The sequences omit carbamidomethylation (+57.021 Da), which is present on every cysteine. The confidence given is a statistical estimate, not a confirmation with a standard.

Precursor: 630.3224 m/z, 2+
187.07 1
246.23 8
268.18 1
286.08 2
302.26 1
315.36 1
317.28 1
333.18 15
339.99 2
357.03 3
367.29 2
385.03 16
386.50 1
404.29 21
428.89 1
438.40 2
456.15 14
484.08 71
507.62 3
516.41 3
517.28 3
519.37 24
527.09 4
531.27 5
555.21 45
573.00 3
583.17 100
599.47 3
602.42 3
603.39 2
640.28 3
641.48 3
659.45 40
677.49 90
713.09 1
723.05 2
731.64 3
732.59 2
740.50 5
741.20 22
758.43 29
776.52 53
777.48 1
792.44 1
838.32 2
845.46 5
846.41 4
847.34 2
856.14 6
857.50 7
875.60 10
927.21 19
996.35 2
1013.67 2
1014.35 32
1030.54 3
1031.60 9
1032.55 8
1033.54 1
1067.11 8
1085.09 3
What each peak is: 246.23 y2 +AR, 333.18 y3 +S, 404.29 y4 +A, 519.37 y5 +D, 677.49 y7 +GT, 776.52 y8 +V, 875.60 y9 +V, 531.27 y10(2+) +W, 385.03 b3 +(+27.99)-GIW, 484.08 b4 +V, 583.17 b5 +V, 640.28 b6 +G, 741.20 b7 +T, 927.21 b9 +DA, 1014.35 b10 +S, 758.43 y8-18, 857.50 y9-18, 838.32 b8-18, 996.35 b10-18, 357.03 a3, 456.15 a4, 555.21 a5, 777.48 y8 M+1
ID: (+27.99)-GIWVVGTDASAR
How sure: fairly high, 90%
Molecular formula: C55H86N16O18
Precursor mass error: -0.3 ppm
Intensity explained: 80%
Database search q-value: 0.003
Protein match: Putative TrmH family tRNA/rRNA methyltransferase YacO (yacO, Q06753)
Protein positions: 170-181
Species: Bacillus subtilis
Measured neutral mass: 1258.630 Da
Stretches of unproven order: G1-I2, A11-R12

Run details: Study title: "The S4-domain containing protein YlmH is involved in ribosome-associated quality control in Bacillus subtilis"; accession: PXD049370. The sample comes from Bacillus subtilis subsp. subtilis str. 168. The sample: strain: 168; material: cells; medium: LB; extract: anti-FLAG affinity pull-down, in-gel tryptic digest. Digestion protease: trypsin. Instrument: Q Exactive Plus. Low-resolution MS/MS; allow 0.5 m/z on fragment masses.